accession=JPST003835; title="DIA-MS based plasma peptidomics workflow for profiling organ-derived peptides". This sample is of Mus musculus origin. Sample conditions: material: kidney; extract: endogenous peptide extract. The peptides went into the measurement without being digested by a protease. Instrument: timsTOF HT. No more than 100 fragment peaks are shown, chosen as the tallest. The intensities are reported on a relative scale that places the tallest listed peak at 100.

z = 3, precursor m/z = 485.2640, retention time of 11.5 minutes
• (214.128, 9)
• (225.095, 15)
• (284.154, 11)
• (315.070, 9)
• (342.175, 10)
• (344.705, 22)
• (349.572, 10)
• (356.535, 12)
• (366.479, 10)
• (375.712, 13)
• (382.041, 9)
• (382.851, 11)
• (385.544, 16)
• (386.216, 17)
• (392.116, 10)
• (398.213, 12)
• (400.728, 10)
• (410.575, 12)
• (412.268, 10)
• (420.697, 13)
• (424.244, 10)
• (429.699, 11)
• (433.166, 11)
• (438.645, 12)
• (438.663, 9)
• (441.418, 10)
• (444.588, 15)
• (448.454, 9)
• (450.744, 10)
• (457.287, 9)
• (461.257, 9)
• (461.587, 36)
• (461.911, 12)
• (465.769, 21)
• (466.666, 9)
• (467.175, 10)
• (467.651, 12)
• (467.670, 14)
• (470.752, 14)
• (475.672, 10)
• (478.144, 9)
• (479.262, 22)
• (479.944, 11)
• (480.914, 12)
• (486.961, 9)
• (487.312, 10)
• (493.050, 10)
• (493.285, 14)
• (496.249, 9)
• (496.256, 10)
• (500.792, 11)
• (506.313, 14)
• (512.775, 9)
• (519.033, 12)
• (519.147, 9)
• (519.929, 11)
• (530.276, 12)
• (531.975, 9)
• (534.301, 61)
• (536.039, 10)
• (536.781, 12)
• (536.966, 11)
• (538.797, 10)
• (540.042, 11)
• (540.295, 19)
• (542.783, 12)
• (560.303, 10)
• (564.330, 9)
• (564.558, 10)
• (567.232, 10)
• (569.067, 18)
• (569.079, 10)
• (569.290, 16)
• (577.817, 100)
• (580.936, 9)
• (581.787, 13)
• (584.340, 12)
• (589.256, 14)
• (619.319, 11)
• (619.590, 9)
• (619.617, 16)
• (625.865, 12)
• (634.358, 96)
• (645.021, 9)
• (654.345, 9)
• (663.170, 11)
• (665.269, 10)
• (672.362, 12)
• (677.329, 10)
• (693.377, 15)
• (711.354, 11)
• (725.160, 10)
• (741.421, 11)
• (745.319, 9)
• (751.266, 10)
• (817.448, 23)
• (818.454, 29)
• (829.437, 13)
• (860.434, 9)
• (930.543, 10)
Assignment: ADLSHIETRANVK (0.99)
Calculated monoisotopic mass: 1452.7685 Da | Matched intensity: 30% | Backbone bonds with an ion: 8 of 12 | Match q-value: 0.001 | Source protein: Malate dehydrogenase, mitochondrial (Mdh2, P08249) | Protein positions: 66-78 | Residues the ladder does not order: T8-V12
Peak assignments: 344.705: y6++; 385.544: y10+++; 461.587: y12+++; 465.769: y8++; 479.262: precursor-H2O+++; 534.301: y9++; 577.817: y10++; 619.319: b6-H2O; 634.358: y11++; 654.345: b12++; 817.448: y7; 930.543: y8